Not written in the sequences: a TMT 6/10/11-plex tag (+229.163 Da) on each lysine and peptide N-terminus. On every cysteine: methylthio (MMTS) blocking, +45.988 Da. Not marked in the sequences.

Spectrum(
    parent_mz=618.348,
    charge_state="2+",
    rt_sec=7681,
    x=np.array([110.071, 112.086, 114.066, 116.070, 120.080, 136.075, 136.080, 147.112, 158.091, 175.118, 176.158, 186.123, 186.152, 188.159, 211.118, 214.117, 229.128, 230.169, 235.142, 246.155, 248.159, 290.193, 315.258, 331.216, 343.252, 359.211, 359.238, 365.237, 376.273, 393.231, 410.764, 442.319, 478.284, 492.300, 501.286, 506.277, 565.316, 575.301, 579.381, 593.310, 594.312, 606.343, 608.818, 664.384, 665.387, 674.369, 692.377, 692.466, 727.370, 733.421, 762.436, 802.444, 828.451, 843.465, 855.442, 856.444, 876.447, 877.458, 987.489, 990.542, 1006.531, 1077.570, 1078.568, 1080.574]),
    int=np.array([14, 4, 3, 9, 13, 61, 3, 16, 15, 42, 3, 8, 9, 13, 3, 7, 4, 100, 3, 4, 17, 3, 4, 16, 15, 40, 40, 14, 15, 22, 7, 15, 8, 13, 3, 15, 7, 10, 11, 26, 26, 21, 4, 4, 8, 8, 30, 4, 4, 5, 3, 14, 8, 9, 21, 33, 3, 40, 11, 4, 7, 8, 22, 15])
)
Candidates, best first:
1. YVNVGDLAR - firm
Formula: C52[13C]4H91N14[15N]O16
Calculated mass: 1234.6873 Da
Matched intensity: 42%
Cleavages seen: 7 of 8
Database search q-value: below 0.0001
Observed mass: 1234.681 Da
Fragment matches:
112.086	immonium R-NH3
136.075	immonium Y
158.091	y1-NH3
175.118	y1
229.128	y2-NH3
230.169	intact tag
246.155	y2
359.238	y3
365.237	a1
393.231	b1
492.300	b2
606.343	b3
727.370	y7-NH3
762.436	b5
843.465	y8
877.458	b6
990.542	b7

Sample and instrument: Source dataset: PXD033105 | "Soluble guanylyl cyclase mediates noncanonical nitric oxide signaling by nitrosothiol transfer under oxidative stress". Organisms in this study: Mus musculus and Rattus norvegicus. Cleavage enzyme: trypsin. Acquired on Q Exactive HF.